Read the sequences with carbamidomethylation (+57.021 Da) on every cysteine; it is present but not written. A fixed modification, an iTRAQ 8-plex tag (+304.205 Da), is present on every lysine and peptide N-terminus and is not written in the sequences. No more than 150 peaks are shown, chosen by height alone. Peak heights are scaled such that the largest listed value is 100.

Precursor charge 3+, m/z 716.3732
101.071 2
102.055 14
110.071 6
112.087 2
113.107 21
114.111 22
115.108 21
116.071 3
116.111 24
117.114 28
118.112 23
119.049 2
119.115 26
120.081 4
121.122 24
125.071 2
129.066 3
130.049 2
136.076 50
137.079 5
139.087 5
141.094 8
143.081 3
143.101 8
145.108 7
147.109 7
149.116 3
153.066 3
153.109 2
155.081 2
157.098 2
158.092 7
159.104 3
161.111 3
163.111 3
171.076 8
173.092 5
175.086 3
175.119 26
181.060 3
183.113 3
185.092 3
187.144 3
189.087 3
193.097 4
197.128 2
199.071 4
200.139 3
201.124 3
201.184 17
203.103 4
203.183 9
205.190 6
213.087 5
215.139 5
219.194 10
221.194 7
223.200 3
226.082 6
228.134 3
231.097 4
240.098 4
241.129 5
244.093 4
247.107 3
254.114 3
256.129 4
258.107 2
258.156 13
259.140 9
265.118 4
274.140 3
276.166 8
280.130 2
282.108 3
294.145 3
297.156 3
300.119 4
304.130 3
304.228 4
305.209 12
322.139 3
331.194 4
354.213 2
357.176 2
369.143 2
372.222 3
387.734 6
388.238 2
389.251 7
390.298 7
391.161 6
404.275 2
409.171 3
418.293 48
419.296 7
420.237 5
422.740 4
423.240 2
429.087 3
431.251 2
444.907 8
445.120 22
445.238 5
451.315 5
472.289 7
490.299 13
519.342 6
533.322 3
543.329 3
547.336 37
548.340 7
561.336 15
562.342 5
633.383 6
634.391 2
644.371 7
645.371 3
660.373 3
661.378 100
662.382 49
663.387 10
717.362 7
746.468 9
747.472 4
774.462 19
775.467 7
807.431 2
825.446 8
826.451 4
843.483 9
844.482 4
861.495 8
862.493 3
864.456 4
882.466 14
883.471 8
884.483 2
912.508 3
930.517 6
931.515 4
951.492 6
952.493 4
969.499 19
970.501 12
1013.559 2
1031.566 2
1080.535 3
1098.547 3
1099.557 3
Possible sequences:
#1 LENLSSTESGYTATLTR (0.99)
Modifications: only the fixed ones | Chemical formula: C84[13C]7H151N24[15N]O34 | Explained intensity: 76% | Backbone bonds with an ion: 14 of 16 | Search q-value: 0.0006 | Measured neutral mass: 2146.098 Da
Peak identities: 175.119 y1, 276.166 y2, 389.251 y3, 490.299 y4, 561.336 y5, 825.446 y7, 882.466 y8, 969.499 y9, 1098.547 y10, 418.293 b1, 547.336 b2, 661.378 b3, 774.462 b4, 861.495 b5, 158.092 y1-NH3, 258.156 y2-H2O, 259.140 y2-NH3, 372.222 y3-NH3, 472.289 y4-H2O, 543.329 y5-H2O, 807.431 y7-H2O, 864.456 y8-H2O, 951.492 y9-H2O, 1080.535 y10-H2O, 843.483 b5-H2O, 930.517 b6-H2O, 1031.566 b7-H2O, 390.298 a1, 519.342 a2, 633.383 a3, 746.468 a4, 155.081 internal TA-H2O, 171.076 internal ST-H2O, 173.092 internal TA, 183.113 internal LS-H2O, 187.144 internal TL-CO, 189.087 internal ST, 197.128 internal TL-H2O, 200.139 internal NL-CO, 201.124 internal LS, 203.103 internal TE-CO, 213.087 internal TE-H2O, 215.139 internal TL, 226.082 internal EN-H2O, 228.134 internal NL, 231.097 internal TE, 244.093 internal EN, 247.107 internal YT-H2O, 256.129 internal TAT-H2O, 265.118 internal YT, 274.140 internal TAT, 304.130 internal GYT-H2O, 322.139 internal GYT, 357.176 internal ENL, 409.171 internal SGYT, 102.055 immonium E, 112.087 immonium R-NH3, 136.076 immonium Y, 305.209 tag ion, 113.107 reporter ion, 114.111 reporter ion, 115.108 reporter ion, 116.111 reporter ion, 117.114 reporter ion, 118.112 reporter ion, 119.115 reporter ion, 121.122 reporter ion, 137.079 immonium Y 13C, 419.296 b1 13C, 548.340 b2 13C, 562.342 y5 13C, 634.391 a3 13C, 662.382 b3 13C, 663.387 b3 13C2, 747.472 a4 13C, 775.467 b4 13C, 826.451 y7 13C, 844.482 b5-H2O 13C, 862.493 b5 13C, 883.471 y8 13C, 884.483 y8 13C2, 931.515 b6-H2O 13C, 952.493 y9-H2O 13C, 970.501 y9 13C, 1099.557 y10 13C

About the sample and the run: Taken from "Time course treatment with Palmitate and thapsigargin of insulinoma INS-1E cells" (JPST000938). The sample originates from Rattus rattus. Experimental condition: material: INS-1E insulinoma cells; strain: INS-1E. The digestion used trypsin. Data were collected with HCD fragmentation on LTQ Orbitrap Velos.